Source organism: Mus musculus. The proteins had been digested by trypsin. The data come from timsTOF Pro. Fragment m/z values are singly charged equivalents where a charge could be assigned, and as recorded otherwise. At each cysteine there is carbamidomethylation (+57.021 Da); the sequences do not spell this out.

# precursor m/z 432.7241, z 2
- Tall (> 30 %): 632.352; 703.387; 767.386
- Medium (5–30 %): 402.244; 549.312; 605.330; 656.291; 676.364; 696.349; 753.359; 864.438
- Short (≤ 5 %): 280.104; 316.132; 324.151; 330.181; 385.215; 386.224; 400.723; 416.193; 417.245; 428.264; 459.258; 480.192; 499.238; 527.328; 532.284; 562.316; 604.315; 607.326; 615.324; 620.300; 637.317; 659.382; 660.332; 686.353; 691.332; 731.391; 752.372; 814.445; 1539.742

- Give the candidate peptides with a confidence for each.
  PAM(+15.99)FNIR (prob. 99%)

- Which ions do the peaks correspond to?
  316.132: b3, 385.215: y3-NH3, 400.723: precursor-CH4SO 2+, 402.244: y3, 480.192: int. AM(+15.99)FN, 532.284: y4-NH3, 549.312: y4, 632.352: y5-CH4SO, 696.349: y5, 703.387: y6-CH4SO, 767.386: y6, 864.438: precursor

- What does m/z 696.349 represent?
  m/z 696.349 represents y5, namely the last 5 residues (MFNIR), charge 1+.

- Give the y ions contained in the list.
  y3, y4, y5 and y6.

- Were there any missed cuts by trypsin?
  It has none.

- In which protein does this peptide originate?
  Small ribosomal subunit protein eS1 (Rps3a, P97351), residues 36 to 42; it is shared, with other genes numbering 1.